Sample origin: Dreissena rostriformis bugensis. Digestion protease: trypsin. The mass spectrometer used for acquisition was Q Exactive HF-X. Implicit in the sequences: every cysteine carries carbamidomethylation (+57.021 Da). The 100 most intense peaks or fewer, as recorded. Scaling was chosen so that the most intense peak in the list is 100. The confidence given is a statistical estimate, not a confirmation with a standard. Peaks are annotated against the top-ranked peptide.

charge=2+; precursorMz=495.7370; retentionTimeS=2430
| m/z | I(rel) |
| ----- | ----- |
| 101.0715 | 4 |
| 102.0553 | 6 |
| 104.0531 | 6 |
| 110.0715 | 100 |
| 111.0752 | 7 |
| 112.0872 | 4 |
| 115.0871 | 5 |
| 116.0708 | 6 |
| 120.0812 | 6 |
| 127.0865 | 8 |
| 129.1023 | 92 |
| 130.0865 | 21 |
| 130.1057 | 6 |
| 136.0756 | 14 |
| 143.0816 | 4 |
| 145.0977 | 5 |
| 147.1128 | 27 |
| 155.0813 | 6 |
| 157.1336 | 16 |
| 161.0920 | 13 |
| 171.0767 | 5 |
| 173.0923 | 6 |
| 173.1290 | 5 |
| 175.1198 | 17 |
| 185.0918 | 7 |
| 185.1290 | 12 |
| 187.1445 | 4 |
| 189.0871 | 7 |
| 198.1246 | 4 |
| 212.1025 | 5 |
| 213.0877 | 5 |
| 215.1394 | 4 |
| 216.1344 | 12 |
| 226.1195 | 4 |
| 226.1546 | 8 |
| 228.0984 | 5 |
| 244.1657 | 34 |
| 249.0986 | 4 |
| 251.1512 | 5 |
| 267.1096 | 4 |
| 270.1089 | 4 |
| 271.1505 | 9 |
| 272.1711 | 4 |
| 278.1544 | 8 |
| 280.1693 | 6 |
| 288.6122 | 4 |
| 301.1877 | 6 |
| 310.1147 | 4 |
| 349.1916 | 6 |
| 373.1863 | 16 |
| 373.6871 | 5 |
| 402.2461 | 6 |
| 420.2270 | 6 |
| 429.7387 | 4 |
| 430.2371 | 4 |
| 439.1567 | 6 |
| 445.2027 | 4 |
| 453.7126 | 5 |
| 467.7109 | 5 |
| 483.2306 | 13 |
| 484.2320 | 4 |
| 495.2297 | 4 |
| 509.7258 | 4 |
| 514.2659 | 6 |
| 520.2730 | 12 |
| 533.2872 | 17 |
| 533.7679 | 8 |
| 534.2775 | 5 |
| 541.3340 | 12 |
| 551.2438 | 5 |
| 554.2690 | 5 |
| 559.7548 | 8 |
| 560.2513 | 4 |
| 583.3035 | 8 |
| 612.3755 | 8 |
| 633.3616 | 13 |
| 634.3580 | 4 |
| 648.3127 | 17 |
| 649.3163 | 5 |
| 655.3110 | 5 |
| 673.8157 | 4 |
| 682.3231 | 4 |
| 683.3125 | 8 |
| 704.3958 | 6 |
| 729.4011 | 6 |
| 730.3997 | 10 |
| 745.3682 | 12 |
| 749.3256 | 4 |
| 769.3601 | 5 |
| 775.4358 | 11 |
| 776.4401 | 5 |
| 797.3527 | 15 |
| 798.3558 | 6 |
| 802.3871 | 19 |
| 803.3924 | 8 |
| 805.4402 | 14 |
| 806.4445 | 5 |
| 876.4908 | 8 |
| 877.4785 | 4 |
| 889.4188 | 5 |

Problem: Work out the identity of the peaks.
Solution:
  175.1198 y1
  402.2461 y3
  533.2872 y4
  648.3127 y5
  745.3682 y6
  373.1863 y6^2
  802.3871 y7
  889.4188 y8
  189.0871 b2
  171.0767 b2-18
  228.0984 b3-18
  161.0920 a2
  101.0715 immonium Q
  104.0531 immonium M
  112.0872 immonium R-17
  373.6871 y6^2 M+1
  649.3163 y5 M+1
  803.3924 y7 M+1

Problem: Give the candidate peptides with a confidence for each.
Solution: TSGPDMQVR
Confidence: confident

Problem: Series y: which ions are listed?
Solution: y1, y3, y4, y5, y6, y7 and y8.

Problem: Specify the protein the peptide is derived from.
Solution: Major vault protein (DPMN_006608, A0A9D4MVN2, Dreissena polymorpha), residues 802 to 810; it is shared, with other genes numbering 1.

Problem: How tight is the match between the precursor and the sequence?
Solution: Against the calculated m/z of 495.7373, the error is -0.6 ppm.

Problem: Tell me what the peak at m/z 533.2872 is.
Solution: m/z 533.2872: y4, the last 4 residues (MQVR), charge 1+.